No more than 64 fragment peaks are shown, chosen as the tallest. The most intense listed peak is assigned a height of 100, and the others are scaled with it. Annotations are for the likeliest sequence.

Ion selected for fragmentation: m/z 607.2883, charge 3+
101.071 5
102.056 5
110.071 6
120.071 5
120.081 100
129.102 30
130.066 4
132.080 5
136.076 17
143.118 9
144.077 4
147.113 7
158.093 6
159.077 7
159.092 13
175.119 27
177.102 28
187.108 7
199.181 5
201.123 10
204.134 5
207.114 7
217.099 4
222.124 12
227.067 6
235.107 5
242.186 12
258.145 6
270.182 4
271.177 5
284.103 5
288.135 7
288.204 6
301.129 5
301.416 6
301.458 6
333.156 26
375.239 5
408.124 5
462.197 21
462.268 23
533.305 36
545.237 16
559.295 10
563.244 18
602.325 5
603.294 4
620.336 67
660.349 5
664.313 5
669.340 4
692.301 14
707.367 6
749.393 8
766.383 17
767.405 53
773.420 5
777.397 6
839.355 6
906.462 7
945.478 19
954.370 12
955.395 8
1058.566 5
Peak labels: 101.071 is Imm-Q, 102.056 is Imm-E, 120.081 is Imm-F, 158.093 is y1-NH3, 159.077 is internal SA, 175.119 is y1, 177.102 is a1, 201.123 is internal SL, 207.114 is internal FS-CO, 217.099 is internal FS-H2O, 235.107 is internal FS, 271.177 is y2-NH3, 288.204 is y2, 333.156 is b2, 375.239 is y3, 462.197 is b3, 462.268 is y4, 533.305 is y5, 545.237 is b4-H2O, 563.244 is b4, 602.325 is y6-H2O, 620.336 is y6, 692.301 is b5-H2O, 749.393 is y7-H2O, 767.405 is y7, 839.355 is b6
Likeliest peptide: (+57.02)-FQETFEDVFSASSLR [medium, 75%]
Observed mass: 1818.843 Da

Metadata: Biological source: Equus caballus. Sample details: material: embryo (conceptus). Protein cleavage by trypsin. Which instrument and fragmentation? Q Exactive HF and HCD.